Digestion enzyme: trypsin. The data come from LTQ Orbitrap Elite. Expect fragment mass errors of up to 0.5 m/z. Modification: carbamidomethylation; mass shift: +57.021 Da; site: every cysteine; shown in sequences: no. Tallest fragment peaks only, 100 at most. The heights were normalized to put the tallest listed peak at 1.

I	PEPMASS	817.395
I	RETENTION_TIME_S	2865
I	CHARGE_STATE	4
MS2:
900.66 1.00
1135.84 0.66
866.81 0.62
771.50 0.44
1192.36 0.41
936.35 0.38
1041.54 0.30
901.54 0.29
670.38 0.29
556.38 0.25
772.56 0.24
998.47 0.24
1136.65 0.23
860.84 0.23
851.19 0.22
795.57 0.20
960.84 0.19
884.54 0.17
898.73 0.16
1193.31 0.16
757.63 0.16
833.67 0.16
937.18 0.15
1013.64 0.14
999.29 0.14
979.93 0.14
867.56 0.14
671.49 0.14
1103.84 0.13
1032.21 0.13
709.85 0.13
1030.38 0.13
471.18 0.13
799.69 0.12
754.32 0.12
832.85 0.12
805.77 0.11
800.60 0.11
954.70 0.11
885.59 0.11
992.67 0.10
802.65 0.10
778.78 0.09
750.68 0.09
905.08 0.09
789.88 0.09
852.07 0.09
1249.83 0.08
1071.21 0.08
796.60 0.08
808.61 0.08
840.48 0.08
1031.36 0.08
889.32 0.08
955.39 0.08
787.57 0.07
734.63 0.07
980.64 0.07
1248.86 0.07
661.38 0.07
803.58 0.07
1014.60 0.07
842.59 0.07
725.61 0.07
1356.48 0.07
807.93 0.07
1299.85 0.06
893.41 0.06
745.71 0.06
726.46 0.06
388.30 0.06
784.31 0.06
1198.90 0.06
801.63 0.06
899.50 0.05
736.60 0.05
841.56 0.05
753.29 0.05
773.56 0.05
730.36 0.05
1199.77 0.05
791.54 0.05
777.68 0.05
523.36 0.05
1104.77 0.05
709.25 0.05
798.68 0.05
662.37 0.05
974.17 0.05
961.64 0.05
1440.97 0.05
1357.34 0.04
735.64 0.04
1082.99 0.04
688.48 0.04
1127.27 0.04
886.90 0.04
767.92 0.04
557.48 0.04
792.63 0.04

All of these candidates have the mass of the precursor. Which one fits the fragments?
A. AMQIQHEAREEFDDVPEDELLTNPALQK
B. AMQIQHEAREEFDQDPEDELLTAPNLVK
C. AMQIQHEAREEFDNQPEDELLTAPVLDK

Choice A, AMQIQHEAREEFDDVPEDELLTNPALQK. Per candidate, the matched b and y ions number 27 for A, 10 for B and 9 for C.

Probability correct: 0.99
Interpreted peaks: 388.30 (y3+), 556.38 (y5+), 557.48 (y5+ M+1), 670.38 (y6+), 671.49 (y6+ M+1), 709.25 (b6+), 757.63 (b19+++), 771.50 (y7+), 772.56 (y7+ M+1), 851.19 (b14++), 866.81 (b22+++), 884.54 (y8+), 885.59 (y8+ M+1), 900.66 (b15++), 980.64 (y9-NH3+), 998.47 (b26+++), 1013.64 (b17++), 1071.21 (b18++), 1135.84 (b19++), 1192.36 (b20++)